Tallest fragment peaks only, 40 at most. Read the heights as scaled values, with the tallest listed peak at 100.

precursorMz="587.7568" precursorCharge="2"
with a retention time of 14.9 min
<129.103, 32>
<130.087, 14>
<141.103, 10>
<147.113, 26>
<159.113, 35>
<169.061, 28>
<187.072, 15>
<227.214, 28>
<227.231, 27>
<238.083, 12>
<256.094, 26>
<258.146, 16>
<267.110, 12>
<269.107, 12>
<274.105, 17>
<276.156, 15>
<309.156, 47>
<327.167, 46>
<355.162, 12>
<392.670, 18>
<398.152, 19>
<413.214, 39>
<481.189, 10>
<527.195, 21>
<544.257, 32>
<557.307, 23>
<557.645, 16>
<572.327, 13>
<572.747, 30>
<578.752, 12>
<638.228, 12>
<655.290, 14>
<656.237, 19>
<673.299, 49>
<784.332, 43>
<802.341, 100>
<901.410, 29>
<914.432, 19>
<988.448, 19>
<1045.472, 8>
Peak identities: 129.103 y1-H2O+ | 130.087 y1-NH3+ | 147.113 y1+ | 169.061 b2-H2O+ | 187.072 b2+ | 256.094 b3-H2O+ | 258.146 y2-H2O+ | 267.110 internal HE | 269.107 internal MH | 274.105 b3+ | 276.156 y2+ | 355.162 b4-H2O+ | 392.670 y6-H2O++ | 398.152 internal EMH | 413.214 y3+ | 527.195 internal EEMH | 544.257 y4+ | 578.752 precursor-H2O++ | 655.290 y5-H2O+ | 673.299 y5+ | 784.332 y6-H2O+ | 802.341 y6+ | 901.410 y7+ | 988.448 y8+ | 1045.472 y9+
Peptide matches:
* EGSVEEMHEK	99%
Modifications: none | Molecular formula: C47H75N13O20S | Calculated monoisotopic mass: 1173.4972 Da | Precursor mass error: +1.6 ppm | Matched intensity: 64% | Cleavages seen: 9 of 9 | Protein's organism: Danio rerio | Order taken from the database: none

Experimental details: Taxonomy: Danio rerio. Proteins were proteolysed with trypsin. The data were collected using HCD fragmentation.